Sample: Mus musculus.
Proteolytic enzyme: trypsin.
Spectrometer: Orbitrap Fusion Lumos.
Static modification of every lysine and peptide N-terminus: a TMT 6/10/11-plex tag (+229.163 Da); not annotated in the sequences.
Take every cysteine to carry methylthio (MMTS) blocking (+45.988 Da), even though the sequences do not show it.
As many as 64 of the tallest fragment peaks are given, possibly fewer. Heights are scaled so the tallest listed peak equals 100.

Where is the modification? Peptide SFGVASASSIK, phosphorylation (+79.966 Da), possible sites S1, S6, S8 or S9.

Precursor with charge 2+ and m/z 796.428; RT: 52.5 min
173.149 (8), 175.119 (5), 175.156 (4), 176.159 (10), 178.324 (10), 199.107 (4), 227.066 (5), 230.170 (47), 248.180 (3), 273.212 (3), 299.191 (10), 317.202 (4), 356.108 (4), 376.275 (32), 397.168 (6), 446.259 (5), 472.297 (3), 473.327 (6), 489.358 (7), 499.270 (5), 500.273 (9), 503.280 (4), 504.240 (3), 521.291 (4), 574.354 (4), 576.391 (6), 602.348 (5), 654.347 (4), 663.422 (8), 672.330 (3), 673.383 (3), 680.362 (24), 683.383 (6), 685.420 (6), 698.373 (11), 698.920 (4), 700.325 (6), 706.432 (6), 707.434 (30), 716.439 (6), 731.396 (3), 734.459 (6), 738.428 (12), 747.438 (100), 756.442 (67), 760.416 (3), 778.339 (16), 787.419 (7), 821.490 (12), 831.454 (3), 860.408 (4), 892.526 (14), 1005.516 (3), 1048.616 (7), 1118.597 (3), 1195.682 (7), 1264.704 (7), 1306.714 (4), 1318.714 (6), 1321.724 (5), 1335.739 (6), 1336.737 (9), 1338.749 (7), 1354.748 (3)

The signal assigned to y6 at 821.490, y7 at 892.526 and y9 at 1048.616 is compatible with S1 and not with S6. y4 at 663.422, y6 at 821.490 and y7 at 892.526 will fit S1 but will not fit S8. On the basis of y4 at 663.422, y6 at 821.490 and y7 at 892.526, the site that fits is S1, not S9. The site turns out to be S1: S(ph)FGVASASSIK.

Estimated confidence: almost certain, 99%
Labelled peaks: [(230.170, "whole tag"), (376.275, "y1"), (397.168, "b1"), (446.259, "b2-H3PO4"), (489.358, "y2"), (503.280, "b3-H3PO4"), (576.391, "y3"), (602.348, "b4-H3PO4"), (663.422, "y4"), (672.330, "a4"), (673.383, "b5-H3PO4"), (700.325, "b4"), (734.459, "y5"), (747.438, "precursor-H3PO4(2+)"), (760.416, "b6-H3PO4"), (787.419, "precursor-H2O(2+)"), (821.490, "y6"), (831.454, "b7-H3PO4"), (892.526, "y7"), (1005.516, "b9-H3PO4"), (1048.616, "y9"), (1118.597, "b10-H3PO4"), (1195.682, "y10")]